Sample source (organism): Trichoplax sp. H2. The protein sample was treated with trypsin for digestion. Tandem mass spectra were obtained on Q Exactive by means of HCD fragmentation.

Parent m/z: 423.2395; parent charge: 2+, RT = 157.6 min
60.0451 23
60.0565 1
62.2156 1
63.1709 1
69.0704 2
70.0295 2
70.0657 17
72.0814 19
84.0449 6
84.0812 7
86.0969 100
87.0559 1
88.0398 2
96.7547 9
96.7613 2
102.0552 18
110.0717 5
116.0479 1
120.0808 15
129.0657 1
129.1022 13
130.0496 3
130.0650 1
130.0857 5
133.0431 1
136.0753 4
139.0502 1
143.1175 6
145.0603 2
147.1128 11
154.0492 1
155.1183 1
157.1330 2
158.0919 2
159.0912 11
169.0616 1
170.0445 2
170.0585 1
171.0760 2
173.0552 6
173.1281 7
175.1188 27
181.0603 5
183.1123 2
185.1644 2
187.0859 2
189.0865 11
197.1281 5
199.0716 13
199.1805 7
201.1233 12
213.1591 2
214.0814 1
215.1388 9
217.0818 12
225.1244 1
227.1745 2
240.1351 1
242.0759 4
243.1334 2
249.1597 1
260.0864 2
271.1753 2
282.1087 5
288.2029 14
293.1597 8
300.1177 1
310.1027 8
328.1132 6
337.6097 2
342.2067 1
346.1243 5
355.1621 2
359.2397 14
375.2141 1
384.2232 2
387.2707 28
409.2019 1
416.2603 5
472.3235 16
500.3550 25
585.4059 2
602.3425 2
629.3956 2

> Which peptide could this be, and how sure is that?
(+42.01)-SSEIVIR - 99%

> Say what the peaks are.
imm(L/I) 86.0969 | y3 387.2707 | y1 175.1188 | y4 500.3550 | imm(S) 60.0451 | imm(V) 72.0814 | a1 102.0552 | y2 288.2029 | b2-H2O 199.0716 | b2 217.0818 | a2 189.0865 | EI-CO internal 215.1388 | imm(E-H2O) 84.0449 | b3-H2O 328.1132 | b3 346.1243 | b1 130.0496 | IV internal 213.1591 | y1-NH3 158.0919 | y2-NH3 271.1753 | EI internal 243.1334 | IV-CO internal 185.1644 | y5 629.3956 | EI-H2O internal 225.1244